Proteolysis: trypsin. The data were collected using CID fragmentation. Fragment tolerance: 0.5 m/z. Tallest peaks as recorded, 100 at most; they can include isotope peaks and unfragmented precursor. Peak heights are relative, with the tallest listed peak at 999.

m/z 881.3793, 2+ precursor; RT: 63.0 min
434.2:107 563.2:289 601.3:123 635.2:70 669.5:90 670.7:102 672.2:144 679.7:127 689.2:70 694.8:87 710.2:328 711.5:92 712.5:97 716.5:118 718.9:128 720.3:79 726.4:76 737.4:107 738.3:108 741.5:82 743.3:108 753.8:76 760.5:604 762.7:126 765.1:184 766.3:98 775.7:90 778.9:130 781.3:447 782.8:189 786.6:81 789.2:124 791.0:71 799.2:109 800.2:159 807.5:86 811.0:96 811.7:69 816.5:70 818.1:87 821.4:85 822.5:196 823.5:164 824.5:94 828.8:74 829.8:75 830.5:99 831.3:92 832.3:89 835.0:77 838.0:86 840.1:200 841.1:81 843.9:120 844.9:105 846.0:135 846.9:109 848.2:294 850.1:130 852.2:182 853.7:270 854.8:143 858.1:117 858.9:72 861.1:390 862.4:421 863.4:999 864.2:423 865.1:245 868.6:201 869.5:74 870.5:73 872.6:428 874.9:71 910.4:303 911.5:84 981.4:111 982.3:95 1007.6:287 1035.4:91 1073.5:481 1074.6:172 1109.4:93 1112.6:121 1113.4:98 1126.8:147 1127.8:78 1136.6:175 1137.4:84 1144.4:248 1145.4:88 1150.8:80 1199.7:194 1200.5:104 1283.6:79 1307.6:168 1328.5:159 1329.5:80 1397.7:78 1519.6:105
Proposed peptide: AGNPDYAYEAFEQMR [99%]
Modified residues: none
Error: -1.4 ppm
Explained intensity: 32%
Cleavages seen: 10 of 14
Neutral mass: 1760.744 Da
Labelled peaks:
434.2	y3
563.2	y4
710.2	y5
781.3	y6
910.4	y7
1073.5	y8
1144.4	y9
1307.6	y10
1519.6	y12
760.5	y12(2+)
846.0	y14(2+)
689.2	b7
852.2	b8
981.4	b9
1328.5	b12
601.3	b6-NH3
672.2	b7-NH3
1035.4	b10-NH3
872.6	prec-H2O(2+)
911.5	y7 M+1
1074.6	y8 M+1
1145.4	y9 M+1
1329.5	b12 M+1